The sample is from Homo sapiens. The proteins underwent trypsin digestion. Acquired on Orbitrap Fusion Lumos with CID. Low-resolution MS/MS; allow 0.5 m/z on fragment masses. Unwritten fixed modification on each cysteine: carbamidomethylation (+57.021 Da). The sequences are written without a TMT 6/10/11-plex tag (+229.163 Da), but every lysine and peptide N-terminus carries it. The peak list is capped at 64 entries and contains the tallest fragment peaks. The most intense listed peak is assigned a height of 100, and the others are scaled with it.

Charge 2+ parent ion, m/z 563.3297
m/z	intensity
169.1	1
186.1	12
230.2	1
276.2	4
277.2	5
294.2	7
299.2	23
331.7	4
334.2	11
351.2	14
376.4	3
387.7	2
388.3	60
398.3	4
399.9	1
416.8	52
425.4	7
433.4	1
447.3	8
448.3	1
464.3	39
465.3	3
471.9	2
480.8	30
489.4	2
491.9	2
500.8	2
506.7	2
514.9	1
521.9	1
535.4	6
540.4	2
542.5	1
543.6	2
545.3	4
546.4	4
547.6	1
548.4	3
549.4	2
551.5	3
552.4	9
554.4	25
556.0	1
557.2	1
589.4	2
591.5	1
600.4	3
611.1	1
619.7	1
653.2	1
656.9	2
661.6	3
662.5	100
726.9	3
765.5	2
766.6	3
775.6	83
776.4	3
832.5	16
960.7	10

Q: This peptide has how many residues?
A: Its length is 8 residues.

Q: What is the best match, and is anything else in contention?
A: AYVVLGQF
ID confidence: near certain

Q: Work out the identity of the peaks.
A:
y2-H2O+: 276.2
y2-NH3+: 277.2
y2+: 294.2
y3-NH3+: 334.2
y3+: 351.2
y4-NH3+ or b2-NH3+: 447.3
y4+ or b2+: 464.3
a3+: 535.4
precursor-H2O++: 554.4
y6+ or b4+: 662.5
b5+: 775.6
b5+ M+1: 776.4
b6+: 832.5
b7+: 960.7

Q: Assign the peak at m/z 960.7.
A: m/z 960.7 corresponds to b7+, i.e. the first 7 residues (AYVVLGQ), charge 1+.

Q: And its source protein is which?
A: Barrier-to-autointegration factor (BANF1, O75531), residues 42 to 49.